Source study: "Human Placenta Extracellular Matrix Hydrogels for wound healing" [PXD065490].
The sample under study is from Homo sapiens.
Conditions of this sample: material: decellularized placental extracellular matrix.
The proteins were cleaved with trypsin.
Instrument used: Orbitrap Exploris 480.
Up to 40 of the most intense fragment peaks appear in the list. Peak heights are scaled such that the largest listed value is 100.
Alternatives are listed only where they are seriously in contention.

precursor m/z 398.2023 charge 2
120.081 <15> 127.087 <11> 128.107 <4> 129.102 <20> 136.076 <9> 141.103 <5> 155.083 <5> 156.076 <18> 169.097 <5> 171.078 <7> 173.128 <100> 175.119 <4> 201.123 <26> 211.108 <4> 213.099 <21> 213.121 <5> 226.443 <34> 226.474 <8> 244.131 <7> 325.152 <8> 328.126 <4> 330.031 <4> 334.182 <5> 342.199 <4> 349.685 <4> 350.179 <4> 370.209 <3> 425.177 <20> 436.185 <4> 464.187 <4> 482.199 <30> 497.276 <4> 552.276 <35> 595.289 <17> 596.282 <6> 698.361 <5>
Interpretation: TVIGPDGH 99%
Error: -2.8 ppm; Explained intensity: 55%; Bond coverage: 6 of 7; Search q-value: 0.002; Neutral mass: 794.390 Da; Residues whose order the peaks leave open: T1-V2
Matched peaks: internal GP-CO at 127.087, internal GP at 155.083, y1 at 156.076, a2 at 173.128, b2 at 201.123, y2 at 213.099, y3 at 328.126, y4 at 425.177, y5-H2O at 464.187, y5 at 482.199, y6 at 595.289